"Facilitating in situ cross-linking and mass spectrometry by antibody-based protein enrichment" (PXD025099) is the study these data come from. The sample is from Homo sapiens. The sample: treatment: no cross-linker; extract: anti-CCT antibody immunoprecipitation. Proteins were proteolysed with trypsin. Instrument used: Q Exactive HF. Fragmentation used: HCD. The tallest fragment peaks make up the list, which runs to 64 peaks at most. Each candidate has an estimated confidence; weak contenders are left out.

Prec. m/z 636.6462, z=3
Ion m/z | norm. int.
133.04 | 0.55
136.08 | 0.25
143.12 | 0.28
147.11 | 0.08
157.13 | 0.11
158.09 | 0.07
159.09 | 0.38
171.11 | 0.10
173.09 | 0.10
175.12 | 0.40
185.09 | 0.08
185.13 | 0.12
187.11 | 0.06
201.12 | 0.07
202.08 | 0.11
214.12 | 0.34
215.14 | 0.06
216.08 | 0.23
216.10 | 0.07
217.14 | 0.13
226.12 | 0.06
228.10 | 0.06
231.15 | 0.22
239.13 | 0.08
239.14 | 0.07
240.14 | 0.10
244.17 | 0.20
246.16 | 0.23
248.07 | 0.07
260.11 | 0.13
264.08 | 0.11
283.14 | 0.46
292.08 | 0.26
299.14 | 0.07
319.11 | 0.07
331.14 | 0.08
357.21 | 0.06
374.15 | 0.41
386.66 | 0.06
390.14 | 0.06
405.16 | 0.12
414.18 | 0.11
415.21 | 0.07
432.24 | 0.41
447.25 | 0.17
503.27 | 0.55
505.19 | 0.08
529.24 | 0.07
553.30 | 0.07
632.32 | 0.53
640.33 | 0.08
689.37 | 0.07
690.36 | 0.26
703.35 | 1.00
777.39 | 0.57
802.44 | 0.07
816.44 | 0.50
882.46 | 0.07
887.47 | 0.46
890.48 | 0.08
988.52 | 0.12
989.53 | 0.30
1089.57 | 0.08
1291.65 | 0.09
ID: (carb)-AVC(cam)MLSNTTAIAEAWAR 85%
PTMs: carbamylation on the N-terminus and carbamidomethylation on C3
Theoretical neutral mass: 1906.9030 Da
Error: +7.2 ppm
Matched intensity: 60%
Bonds covered: 13 of 16
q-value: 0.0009
Stretches of unproven order: A1-V2, L5-N7
Peak annotations: 175.12 y1 +R | 246.16 y2 +A | 432.24 y3 +W | 503.27 y4 +A | 632.32 y5 +E | 703.35 y6 +A | 816.44 y7 +I | 887.47 y8 +A | 988.52 y9 +T | 1089.57 y10 +T | 214.12 b2 +(carb)-AV | 374.15 b3 +C(cam) | 505.19 b4 +M | 158.09 y1-NH3 | 415.21 y3-NH3 | 157.13 internal AI-CO | 173.09 internal TA | 185.13 internal AI | 201.12 internal LS | 202.08 internal SN | 216.10 internal NT | 260.11 internal VC(cam) | 264.08 internal C(cam)M-CO | 292.08 internal C(cam)M | 357.21 internal TAIA | 405.16 internal C(cam)ML | 133.04 imm C(cam) | 159.09 imm W